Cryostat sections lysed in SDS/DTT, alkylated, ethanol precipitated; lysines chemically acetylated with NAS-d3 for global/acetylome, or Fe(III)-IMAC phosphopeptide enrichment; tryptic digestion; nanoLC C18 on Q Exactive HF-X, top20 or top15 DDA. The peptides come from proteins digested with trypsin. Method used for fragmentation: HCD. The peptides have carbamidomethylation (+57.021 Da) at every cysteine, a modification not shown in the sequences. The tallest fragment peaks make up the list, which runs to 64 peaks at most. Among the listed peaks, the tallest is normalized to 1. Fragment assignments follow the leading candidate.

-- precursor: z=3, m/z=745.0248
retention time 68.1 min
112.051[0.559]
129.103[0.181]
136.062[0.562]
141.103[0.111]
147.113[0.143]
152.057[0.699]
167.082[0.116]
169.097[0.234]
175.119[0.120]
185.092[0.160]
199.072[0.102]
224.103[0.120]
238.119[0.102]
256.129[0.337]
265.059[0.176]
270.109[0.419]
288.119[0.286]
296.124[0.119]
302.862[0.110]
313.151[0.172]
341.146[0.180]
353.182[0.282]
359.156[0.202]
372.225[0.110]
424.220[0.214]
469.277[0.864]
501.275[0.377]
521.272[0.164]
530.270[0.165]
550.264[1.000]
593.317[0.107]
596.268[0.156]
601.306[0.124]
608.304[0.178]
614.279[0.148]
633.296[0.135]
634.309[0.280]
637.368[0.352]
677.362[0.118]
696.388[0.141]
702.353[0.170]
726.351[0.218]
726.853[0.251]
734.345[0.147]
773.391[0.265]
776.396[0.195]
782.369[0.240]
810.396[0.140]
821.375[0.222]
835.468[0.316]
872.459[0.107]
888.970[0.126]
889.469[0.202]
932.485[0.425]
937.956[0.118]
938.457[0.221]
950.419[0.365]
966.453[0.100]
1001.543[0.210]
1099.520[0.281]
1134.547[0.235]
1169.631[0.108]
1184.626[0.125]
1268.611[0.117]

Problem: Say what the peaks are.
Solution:
ion	m/z
y1 +K	147.113
y3 +PQ	372.225
y4 +P	469.277
y6 +PA	637.368
y8 +PT	835.468
y10 +PS[Phospho]	1099.520
y10²⁺	550.264
y12²⁺ +PA	634.309
y14²⁺ +PS	726.351
y16²⁺ +PA	810.396
y19²⁺ +PAS	937.956
b3 +ESA	288.119
b4 +A	359.156
b7 +PAS	614.279
b9 +PA	782.369
b11 +PS	966.453
b13 +PA	1134.547
y1-H2O	129.103
y10-H3PO4	1001.543
y10-H3PO4²⁺	501.275
y12-H3PO4	1169.631
y14-H3PO4²⁺	677.362
y19-H3PO4²⁺	888.970
b2-H2O	199.072
b3-H2O	270.109
b4-H2O	341.146
b7-H2O	596.268
a11	938.457
int(AP-CO)	141.103
int(SP-H2O)	167.082
int(AP)	169.097
int(SP)	185.092
int(PAS-H2O)	238.119
int(PAS)	256.129
int(PS[Phospho])	265.059
int(PASP)	353.182
int(PASPA)	424.220
int(PASPAP)	521.272
y14²⁺ M+1	726.853
y19-H3PO4²⁺ M+1	889.469

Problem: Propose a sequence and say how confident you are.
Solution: ESAAPASPAPSPAPS[Phospho]PTPAPPQK, very strong, 98%

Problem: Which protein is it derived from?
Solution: MAP7 domain-containing protein 1 (MAP7D1, Q3KQU3), residues 538 to 560.